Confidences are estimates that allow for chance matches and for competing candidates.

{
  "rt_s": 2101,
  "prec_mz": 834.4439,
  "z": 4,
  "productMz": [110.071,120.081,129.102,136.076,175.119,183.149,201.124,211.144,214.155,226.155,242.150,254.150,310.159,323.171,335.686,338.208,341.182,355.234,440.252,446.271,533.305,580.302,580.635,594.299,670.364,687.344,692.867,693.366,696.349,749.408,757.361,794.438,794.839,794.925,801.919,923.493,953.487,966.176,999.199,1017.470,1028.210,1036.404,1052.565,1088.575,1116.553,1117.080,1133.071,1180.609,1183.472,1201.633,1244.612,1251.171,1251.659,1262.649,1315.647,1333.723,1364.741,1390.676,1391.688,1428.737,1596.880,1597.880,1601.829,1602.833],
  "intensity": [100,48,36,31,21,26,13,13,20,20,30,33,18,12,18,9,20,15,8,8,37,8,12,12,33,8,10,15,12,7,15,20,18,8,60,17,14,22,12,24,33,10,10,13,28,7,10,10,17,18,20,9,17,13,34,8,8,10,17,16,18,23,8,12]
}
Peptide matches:
* [Delta:H(2)C(2)]-LNSVQSSERPLFLVHPIEGSTTVFHSLASR (low)
Measured neutral mass: 3333.746 Da
Fragment annotation:
175.119 y1 +R
446.271 y4 +LAS
533.305 y5 +S
670.364 y6 +H
335.686 y6²⁺
1262.649 y12
1391.688 y13 +E
696.349 y13²⁺
1601.829 y15 +PI
580.302 y16³⁺ +H
254.150 b2 +[Delta:H(2)C(2)]-LN
341.182 b3 +S
440.252 b4 +V
692.867 b12²⁺
749.408 b13²⁺ +L
1596.880 b14 +V
687.344 y13-H2O²⁺
323.171 b3-H2O
1201.633 b22-NH3²⁺
226.155 a2
110.071 immonium H
120.081 immonium F
580.635 y16³⁺ iso1
693.366 b12²⁺ iso1
1597.880 b14 iso1
1602.833 y15 iso1

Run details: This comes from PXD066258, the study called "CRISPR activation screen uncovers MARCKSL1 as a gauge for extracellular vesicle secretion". Derived from Homo sapiens. Protein digestion was performed with trypsin. Fragmentation used: HCD.